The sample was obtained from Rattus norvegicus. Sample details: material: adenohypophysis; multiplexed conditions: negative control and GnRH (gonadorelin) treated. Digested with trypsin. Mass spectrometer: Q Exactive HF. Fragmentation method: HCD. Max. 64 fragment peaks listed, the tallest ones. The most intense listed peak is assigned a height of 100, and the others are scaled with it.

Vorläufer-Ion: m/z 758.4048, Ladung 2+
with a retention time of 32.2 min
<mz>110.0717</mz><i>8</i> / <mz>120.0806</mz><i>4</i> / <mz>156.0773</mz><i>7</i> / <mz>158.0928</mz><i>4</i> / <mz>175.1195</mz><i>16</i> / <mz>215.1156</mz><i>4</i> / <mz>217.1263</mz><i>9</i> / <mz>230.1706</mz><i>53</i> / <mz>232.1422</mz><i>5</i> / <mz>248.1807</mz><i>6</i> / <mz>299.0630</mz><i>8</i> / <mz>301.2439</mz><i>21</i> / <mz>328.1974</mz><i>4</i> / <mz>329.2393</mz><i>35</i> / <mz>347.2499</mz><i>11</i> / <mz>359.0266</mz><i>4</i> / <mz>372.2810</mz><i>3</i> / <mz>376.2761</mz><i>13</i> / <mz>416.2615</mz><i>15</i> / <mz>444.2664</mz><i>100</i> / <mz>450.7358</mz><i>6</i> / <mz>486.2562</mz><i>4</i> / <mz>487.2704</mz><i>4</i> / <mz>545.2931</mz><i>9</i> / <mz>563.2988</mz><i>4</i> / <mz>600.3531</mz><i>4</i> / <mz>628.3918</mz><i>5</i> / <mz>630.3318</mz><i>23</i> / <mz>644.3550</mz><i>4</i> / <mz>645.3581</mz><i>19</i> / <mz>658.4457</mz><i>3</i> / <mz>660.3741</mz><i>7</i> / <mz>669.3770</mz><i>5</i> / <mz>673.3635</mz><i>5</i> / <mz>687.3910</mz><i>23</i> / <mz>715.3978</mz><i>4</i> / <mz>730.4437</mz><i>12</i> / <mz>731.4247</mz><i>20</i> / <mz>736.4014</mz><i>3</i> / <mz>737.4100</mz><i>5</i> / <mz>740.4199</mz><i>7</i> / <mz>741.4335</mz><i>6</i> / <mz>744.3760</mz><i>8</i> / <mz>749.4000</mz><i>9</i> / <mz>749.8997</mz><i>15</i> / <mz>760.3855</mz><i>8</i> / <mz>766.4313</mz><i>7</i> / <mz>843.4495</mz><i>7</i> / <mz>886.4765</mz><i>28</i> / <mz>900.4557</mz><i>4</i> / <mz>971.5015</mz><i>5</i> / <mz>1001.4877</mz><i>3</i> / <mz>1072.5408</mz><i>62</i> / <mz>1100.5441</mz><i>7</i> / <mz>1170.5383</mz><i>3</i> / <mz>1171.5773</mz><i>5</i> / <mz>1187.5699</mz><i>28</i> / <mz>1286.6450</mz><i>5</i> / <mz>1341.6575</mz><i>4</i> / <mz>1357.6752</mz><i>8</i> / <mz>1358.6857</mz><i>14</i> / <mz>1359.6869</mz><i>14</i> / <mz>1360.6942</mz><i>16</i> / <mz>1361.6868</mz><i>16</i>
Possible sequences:
1. [TMT6plex]-VN[Deamidated]ADNVGAEALGR	99%
Modifications: a TMT 6/10/11-plex tag on the N-terminus and deamidation on N2; Calculated monoisotopic mass: 1514.7892 Da; Share of listed intensity explained: 59%; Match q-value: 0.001; Protein match: Hemoglobin subunit beta-2 (P11517); Protein positions: 19-31; Taxon: Rattus norvegicus; Residues the ladder does not order: A3-D4
Peaks accounted for:
158.0928	y1-NH3
175.1195	y1
215.1156	y2-NH3
230.1706	intact tag
232.1422	y2
301.2439	a1
328.1974	y3-NH3
329.2393	b1
416.2615	y4
444.2664	b2
630.3318	b4
673.3635	y7
744.3760	b5
749.4000	precursor-H2O²⁺
749.8997	precursor-H2O²⁺+i
843.4495	b6
886.4765	y9
900.4557	b7
971.5015	b8
1072.5408	y11
1100.5441	b9
1170.5383	y12-NH3
1171.5773	b10
1187.5699	y12